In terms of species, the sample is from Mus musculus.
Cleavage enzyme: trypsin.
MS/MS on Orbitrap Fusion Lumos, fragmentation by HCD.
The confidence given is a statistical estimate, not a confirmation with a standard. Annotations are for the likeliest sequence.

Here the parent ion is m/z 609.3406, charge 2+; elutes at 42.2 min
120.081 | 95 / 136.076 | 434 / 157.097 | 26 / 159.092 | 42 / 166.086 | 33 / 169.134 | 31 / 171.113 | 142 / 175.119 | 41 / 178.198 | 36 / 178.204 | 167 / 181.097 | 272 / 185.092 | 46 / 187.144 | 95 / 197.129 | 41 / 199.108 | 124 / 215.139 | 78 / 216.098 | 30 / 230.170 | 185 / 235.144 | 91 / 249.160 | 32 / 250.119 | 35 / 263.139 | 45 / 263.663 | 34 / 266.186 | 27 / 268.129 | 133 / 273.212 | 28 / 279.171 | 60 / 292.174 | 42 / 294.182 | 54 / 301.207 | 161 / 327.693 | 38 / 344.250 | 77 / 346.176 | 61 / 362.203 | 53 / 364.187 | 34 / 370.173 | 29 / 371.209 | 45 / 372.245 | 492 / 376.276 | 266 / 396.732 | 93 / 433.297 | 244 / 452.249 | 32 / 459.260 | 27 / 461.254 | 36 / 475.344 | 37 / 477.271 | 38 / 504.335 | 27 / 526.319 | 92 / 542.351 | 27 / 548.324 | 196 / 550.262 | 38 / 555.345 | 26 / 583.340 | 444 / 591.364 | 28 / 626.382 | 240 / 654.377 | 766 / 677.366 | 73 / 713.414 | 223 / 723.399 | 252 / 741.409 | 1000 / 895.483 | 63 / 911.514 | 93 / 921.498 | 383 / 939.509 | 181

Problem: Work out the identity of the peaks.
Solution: 741.409 b7, 654.377 b6, 372.245 b2, 583.340 b5, 921.498 b9-18, 181.097 PT-18 internal, 723.399 b7-18, 626.382 a6, 713.414 a7, 230.170 cleaved tag, 939.509 b9, 301.207 b1, 171.113 PT-28 internal, 199.108 PT internal, 187.144 TI-28 internal, 120.081 imm F, 911.514 a9, 526.319 b4, 215.139 TI internal, 344.250 a2, 279.171 y2, 185.092 SP internal, 197.129 TI-18 internal, 477.271 y4, 166.086 y1, 216.098 GAS internal, 370.173 PGGAS internal, 273.212 a1, 459.260 y4-18, 555.345 a5, 157.097 SP-28 internal

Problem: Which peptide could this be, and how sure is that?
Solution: {"(+229.16)-AAPGGASPTIF": 0.99}

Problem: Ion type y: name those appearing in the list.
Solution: y1, y2 and y4.

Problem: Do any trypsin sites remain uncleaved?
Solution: It has none.

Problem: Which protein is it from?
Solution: Adenosine 5'-monophosphoramidase HINT2 (Hint2, Q9D0S9), residues 46 to 56.

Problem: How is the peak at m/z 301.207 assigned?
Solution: Ion b1 is the peak at m/z 301.207: the first residue (A), charge 1+.